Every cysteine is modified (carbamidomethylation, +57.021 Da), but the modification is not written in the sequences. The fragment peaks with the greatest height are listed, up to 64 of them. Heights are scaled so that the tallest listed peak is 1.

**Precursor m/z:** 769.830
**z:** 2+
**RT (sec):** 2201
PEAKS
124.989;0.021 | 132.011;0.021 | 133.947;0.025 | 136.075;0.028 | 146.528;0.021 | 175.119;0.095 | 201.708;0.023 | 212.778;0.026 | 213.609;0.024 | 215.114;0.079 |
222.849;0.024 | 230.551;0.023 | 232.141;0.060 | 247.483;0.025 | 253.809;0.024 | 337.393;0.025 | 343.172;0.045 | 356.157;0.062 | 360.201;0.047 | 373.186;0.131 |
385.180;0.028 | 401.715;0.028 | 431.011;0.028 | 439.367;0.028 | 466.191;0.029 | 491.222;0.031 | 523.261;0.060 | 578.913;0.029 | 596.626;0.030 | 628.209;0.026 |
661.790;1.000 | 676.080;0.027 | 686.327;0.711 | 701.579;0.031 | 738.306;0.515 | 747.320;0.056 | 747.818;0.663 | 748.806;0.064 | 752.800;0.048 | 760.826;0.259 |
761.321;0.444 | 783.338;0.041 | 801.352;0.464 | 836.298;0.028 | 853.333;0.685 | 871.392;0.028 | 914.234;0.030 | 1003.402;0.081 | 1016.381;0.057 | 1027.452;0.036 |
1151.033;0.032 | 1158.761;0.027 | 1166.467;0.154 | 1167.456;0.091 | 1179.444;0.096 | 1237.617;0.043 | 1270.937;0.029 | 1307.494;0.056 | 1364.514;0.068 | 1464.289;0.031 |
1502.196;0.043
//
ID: TDRYSDDYYQGR
Conf.: confident
PTMs: none
Formula: C65H91N19O25
Matched intensity: 74%
Cleavages seen: 9 of 11
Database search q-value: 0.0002
Protein's organism: Schizosaccharomyces pombe
Neutral mass: 1537.645 Da
Order taken from the database: T1-D2, S5-D6
Fragment matches: y1 at 175.119, y2 at 232.141, y3 at 360.201, y4 at 523.261, y5 at 686.327, y6 at 801.352, y8 at 1003.402, y9 at 1166.467, y10++ at 661.790, b3 at 373.186, b6 at 738.306, b7 at 853.333, b8 at 1016.381, b9 at 1179.444, b10 at 1307.494, b11 at 1364.514, y2-NH3 at 215.114, y3-NH3 at 343.172, y6-H2O at 783.338, b3-NH3 at 356.157, b7-NH3 at 836.298, precursor-H2O++ at 760.826, precursor-NH3++ at 761.321, Imm-Y at 136.075

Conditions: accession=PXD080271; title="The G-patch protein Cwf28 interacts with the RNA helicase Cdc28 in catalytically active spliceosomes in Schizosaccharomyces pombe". This sample is of Schizosaccharomyces pombe origin. Recorded for this sample: strain: h- cwf28-TAP::KanMX4; genotype: Cwf28 C-terminally TAP-tagged; material: tandem affinity purification eluate from cells; treatment: bait: Cwf28-TAP; medium: YE + 5S, 32 °C; extract: tandem affinity purification, tryptic digest. For digestion, trypsin was used. Run on LTQ Orbitrap Elite, fragmented with HCD.